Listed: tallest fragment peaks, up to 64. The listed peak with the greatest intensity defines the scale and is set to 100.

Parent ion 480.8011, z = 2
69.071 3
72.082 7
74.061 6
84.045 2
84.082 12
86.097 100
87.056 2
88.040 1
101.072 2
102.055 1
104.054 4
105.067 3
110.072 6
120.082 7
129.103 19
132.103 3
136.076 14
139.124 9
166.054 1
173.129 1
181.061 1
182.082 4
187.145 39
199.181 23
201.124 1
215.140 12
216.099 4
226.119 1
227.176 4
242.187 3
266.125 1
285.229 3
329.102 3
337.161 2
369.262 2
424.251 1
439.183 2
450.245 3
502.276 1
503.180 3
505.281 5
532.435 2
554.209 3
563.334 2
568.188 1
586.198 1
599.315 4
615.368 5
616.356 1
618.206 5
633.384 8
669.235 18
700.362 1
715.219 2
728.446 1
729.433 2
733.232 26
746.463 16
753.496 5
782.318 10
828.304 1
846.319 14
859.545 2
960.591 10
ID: TLLKKNML
P(correct): 99%
Other contenders: none close
PTMs: none
Molecular formula: C43H81N11O11S
Matched intensity: 54%
Backbone bonds with an ion: 5 of 7
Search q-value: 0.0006
Order not fixed by the main ion series: K5-M7
Ions assigned:
mz,ion
74.061,a1
84.082,Imm-K-17
86.097,Imm-L/I
87.056,Imm-N
104.054,Imm-M
132.103,y1
187.145,a2
199.181,int. LL-28
215.140,b2
227.176,int. LL
242.187,int. LK
505.281,y4
616.356,y5-17
633.384,y5
729.433,y6-17
746.463,y6
859.545,y7
960.591,precursor

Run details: This sample is of Homo sapiens origin. The sample: extract: MHC class I immunoprecipitated peptides. Which protease was used? None; the peptides were measured undigested. Mass spectrometer used: orbitrap.